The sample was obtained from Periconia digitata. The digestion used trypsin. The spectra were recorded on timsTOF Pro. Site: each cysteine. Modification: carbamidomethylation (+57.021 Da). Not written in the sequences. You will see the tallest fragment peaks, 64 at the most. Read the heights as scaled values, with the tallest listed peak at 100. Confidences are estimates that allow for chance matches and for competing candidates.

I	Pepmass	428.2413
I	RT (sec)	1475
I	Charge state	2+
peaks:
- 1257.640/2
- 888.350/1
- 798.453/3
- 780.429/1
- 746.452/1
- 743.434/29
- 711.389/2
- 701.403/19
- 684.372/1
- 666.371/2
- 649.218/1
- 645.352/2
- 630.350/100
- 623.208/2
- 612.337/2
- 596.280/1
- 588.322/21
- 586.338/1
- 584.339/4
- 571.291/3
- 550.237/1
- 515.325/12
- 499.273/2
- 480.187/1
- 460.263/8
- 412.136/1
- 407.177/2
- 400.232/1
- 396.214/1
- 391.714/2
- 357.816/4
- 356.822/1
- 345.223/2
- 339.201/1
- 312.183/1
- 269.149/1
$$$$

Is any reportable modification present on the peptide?
No, none.

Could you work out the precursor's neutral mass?
Multiplying (m/z − 1.00728) by 2 gives a neutral mass of 854.468 Da.

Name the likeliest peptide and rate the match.
GPLQWVR (fairly confident, 95%)

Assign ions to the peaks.
339.201,PLQ internal
460.263,y3
571.291,y4-NH3
588.322,y4
684.372,y5-NH3
701.403,y5
798.453,y6

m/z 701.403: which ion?
That's y5 at m/z 701.403, in other words the last 5 residues (LQWVR), charge 1+.

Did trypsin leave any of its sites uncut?
No.